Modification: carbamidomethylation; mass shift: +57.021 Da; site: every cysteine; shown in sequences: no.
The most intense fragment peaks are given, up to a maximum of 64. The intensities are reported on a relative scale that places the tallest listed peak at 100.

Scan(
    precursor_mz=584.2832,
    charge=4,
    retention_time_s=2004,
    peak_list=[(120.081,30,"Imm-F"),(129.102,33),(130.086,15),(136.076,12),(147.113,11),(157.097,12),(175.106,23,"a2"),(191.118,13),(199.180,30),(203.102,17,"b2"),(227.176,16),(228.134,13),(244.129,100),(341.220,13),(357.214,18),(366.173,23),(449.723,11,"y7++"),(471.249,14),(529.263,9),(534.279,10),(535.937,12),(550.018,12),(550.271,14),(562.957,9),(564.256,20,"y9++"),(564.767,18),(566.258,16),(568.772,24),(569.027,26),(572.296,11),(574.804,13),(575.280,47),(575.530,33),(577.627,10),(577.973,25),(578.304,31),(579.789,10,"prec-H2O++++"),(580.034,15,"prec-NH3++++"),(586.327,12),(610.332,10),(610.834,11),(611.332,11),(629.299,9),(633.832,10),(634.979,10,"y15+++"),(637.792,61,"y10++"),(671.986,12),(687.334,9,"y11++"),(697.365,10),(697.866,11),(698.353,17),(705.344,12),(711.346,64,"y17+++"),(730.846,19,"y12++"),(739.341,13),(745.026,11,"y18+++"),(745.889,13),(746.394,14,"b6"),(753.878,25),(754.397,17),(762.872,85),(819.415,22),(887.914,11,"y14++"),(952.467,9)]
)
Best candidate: TTTQKWQSVFNDSQEHLER [high, 99%]
Modified residues: none
Molecular formula: C100H152N30O35
Precursor mass error: +0.0 ppm
Share of listed intensity explained: 26%
Bonds covered: 10 of 18

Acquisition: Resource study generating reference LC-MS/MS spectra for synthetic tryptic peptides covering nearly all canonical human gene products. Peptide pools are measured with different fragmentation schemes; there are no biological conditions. Dissociation method: HCD. No biological sample was used; the peptides were synthesised.